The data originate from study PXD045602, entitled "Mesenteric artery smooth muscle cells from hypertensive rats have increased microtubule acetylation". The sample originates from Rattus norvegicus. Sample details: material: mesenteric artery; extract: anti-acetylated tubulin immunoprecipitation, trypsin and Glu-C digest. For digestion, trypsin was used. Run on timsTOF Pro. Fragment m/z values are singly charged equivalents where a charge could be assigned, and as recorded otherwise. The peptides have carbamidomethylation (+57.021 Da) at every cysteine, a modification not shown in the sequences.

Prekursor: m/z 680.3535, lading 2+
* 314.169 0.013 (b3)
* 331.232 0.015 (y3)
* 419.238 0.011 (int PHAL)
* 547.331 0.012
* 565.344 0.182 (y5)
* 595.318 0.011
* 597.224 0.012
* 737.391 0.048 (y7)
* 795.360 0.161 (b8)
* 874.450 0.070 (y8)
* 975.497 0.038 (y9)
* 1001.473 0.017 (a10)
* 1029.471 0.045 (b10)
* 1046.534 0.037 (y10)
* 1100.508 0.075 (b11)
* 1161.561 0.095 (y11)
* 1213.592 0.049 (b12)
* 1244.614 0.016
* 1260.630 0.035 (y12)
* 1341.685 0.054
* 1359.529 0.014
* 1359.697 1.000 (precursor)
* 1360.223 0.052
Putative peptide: VVDATHGDPHALK (0.99)
Modified residues: none; Molecular formula: C59H94N18O19; Monoisotopic mass: 1358.6943 Da; Error: -1.3 ppm; Intensity explained: 92%; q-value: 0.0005; Protein match: Glutamyl endopeptidase (sspA, P0C1U8); Species: Staphylococcus aureus; Cleavage: one end was not made by the enzyme; Order taken from the database: G7-D8, P9-H10